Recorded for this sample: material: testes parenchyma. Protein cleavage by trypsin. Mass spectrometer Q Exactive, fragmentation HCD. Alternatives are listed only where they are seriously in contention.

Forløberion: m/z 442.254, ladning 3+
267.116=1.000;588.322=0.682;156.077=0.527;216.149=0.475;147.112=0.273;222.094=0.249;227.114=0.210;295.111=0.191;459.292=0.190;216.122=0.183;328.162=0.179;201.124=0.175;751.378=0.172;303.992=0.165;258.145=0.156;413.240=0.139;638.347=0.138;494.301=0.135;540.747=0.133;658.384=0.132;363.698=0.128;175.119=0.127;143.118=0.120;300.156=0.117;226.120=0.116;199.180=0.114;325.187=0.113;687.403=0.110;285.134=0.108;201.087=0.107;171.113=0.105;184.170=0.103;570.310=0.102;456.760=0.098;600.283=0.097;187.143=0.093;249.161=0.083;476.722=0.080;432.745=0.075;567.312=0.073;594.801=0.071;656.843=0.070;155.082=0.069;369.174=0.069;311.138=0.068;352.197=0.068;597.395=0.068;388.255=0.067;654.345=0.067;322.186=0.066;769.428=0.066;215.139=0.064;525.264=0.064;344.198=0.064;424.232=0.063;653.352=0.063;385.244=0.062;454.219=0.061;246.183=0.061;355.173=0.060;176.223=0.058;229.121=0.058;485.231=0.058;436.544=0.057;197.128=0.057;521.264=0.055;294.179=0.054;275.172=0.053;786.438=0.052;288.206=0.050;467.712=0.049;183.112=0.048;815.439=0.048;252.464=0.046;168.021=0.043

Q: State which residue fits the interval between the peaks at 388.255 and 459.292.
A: The gap is 71.037, which matches alanine (A), residue mass 71.037.

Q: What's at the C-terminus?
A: That is lysine (K).

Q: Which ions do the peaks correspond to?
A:
a2 143.12
y1 147.11
b2 171.11
y2-NH3 258.15
y2 275.17
b3 300.16
a4 385.24
y3 388.26
b4 413.24
y9++ 456.76
y4 459.29
b6 567.31
b7 638.35
y6 687.40

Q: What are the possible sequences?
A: VAELPGAVEALQK
Confidence: near certain
Other contenders: n/a

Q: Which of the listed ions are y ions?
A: y1, y2, y3, y4, y6 and y9.

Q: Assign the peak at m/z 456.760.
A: m/z 456.760 is due to y9++, that is, the last 9 residues (PGAVEALQK), charge 2+.

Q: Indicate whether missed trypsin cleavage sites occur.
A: Zero.

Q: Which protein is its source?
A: Cytoskeleton associated protein 4 (CKAP4, F1ME65), residues 483 to 495.